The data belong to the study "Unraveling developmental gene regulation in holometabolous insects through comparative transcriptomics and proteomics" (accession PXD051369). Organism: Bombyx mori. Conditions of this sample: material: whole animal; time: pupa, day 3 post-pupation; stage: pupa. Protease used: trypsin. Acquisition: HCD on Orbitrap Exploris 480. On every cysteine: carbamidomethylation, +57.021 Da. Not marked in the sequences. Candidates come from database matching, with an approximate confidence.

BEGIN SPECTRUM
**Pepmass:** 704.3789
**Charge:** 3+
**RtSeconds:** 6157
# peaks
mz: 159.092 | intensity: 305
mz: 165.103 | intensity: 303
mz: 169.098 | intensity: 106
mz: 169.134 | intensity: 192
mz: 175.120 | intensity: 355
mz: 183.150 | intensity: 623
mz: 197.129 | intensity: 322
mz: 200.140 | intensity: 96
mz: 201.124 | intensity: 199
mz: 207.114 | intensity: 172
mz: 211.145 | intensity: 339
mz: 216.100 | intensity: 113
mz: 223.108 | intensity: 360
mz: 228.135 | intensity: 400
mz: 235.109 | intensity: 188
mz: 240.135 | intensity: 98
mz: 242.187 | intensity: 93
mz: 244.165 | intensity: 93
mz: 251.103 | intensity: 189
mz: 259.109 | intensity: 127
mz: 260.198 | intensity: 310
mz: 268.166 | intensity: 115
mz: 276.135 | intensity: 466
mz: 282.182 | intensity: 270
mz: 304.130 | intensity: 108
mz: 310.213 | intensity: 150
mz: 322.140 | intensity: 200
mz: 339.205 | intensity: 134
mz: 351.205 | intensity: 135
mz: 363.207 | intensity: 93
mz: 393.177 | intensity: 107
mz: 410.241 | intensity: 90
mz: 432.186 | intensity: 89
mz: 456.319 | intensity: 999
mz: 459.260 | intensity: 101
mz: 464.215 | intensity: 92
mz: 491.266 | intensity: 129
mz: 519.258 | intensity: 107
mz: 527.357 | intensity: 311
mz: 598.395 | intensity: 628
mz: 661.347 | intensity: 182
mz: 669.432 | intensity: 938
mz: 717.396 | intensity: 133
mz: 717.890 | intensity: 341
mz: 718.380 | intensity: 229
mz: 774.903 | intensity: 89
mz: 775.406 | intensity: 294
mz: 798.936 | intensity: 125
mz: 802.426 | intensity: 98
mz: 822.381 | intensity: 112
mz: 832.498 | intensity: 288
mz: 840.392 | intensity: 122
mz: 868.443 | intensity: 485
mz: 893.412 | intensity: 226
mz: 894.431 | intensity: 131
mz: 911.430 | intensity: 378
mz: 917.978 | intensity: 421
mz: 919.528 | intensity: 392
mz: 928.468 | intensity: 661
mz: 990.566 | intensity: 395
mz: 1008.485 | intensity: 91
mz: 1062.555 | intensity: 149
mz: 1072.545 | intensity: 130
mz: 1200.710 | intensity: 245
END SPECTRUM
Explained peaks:
* 260.198 = y2 +IK
* 456.319 = y4 +PV
* 527.357 = y5 +A
* 598.395 = y6 +A
* 669.432 = y7 +A
* 832.498 = y8 +Y
* 919.528 = y9 +S
* 990.566 = y10 +A
* 1200.710 = y12 +PI
* 228.135 = b3 +GGL
* 519.258 = b6 +YGA
* 840.392 = b9 +SYA
* 911.430 = b10 +A
* 1008.485 = b11 +P
* 242.187 = y2-H2O
* 822.381 = b9-H2O
* 893.412 = b10-H2O
* 200.140 = a3
* 491.266 = a6
* 216.100 = GAS internal
* 240.135 = AAP internal
* 268.166 = APV internal
* 282.182 = API internal
* 304.130 = ASY-H2O internal
* 310.213 = PVI internal
* 322.140 = ASY internal
* 339.205 = AAPV internal
* 393.177 = ASYA internal
Top candidate: GGLYGASYAAPIASYAAAPVIK
Estimated confidence: confident
Chemical formula: C99H151N23O28
Precursor error: +2.4 ppm
Intensity explained: 47%
Bonds covered: 13 of 21
Order not shown by the fragments: G1-L3, Y4-A6, S7-A9, P19-V20, I21-K22